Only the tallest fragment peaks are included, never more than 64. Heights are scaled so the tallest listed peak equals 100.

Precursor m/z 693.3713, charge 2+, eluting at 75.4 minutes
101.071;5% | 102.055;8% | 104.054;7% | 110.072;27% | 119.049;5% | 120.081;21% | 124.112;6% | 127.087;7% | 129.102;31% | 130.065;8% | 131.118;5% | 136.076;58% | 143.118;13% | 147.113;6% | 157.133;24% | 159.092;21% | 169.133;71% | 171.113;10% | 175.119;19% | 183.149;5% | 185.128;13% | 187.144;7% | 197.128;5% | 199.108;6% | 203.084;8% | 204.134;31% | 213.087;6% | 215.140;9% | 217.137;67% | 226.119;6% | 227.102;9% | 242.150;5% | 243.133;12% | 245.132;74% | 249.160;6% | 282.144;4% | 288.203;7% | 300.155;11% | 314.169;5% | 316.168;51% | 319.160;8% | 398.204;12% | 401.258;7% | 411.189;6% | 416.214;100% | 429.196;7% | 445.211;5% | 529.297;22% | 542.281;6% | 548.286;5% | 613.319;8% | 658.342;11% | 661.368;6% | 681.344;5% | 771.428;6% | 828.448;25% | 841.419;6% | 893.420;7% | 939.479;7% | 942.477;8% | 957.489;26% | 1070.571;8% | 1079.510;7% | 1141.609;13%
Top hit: LMAIEGLELPDGK (confidence 0.99)
Modified residues: none | Calculated monoisotopic mass: 1384.7272 Da | Matched intensity: 63% | Cleavages seen: 11 of 12 | Protein: Endonuclease/exonuclease/phosphatase domain-containing protein (DPMN_046475, A0A9D4D6V4) | Species: Dreissena polymorpha | Residues the ladder does not order: L1-M2
What each peak is:
m/z 147.113: y1 +K
m/z 204.134: y2 +G
m/z 319.160: y3 +D
m/z 416.214: y4 +P
m/z 529.297: y5 +L
m/z 658.342: y6 +E
m/z 771.428: y7 +L
m/z 828.448: y8 +G
m/z 957.489: y9 +E
m/z 1070.571: y10 +I
m/z 1141.609: y11 +A
m/z 245.132: b2 +LM
m/z 316.168: b3 +A
m/z 129.102: y1-H2O
m/z 398.204: y4-H2O
m/z 939.479: y9-H2O
m/z 217.137: a2
m/z 143.118: GL-CO internal
m/z 157.133: AI-CO internal
m/z 171.113: GL internal
m/z 185.128: AI internal
m/z 203.084: MA internal
m/z 213.087: PD internal
m/z 215.140: IE-CO internal
m/z 243.133: IE internal
m/z 282.144: IEG-H2O internal
m/z 300.155: IEG internal
m/z 314.169: AIE internal
m/z 429.196: EGLE internal
m/z 445.211: MAIE internal
m/z 102.055: immonium E
m/z 104.054: immonium M

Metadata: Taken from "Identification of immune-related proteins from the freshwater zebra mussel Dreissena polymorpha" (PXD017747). The sample originates from Dreissena polymorpha. The digest was prepared with trypsin. The experiment used Q Exactive HF as its mass spectrometer.